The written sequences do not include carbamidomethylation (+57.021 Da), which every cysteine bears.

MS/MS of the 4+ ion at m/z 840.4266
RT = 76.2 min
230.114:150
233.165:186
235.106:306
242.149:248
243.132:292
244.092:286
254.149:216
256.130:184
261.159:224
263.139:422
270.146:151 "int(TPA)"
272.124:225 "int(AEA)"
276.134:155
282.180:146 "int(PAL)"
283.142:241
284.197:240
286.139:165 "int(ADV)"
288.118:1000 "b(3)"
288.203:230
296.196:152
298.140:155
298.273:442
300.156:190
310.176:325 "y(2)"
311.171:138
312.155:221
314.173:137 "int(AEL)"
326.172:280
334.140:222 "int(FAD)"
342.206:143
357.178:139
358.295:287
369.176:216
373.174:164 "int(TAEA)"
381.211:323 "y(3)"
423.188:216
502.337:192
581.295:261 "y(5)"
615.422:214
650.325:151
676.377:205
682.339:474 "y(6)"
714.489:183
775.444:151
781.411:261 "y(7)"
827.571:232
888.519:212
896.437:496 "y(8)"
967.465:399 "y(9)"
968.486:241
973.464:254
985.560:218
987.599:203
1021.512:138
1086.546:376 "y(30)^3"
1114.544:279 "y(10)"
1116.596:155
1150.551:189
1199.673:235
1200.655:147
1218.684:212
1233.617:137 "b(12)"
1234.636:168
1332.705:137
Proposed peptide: TDAYAELTPALSGLHVLVETYFADVTAEAYK, highly likely, 90%
Monoisotopic mass: 3357.6657 Da | Share of listed intensity explained: 36% | Cleavages seen: 11 of 30 | Measured neutral mass: 3357.677 Da | Peptide ends: one end was not made by the enzyme

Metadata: Enzyme: trypsin. Dissociation method: HCD.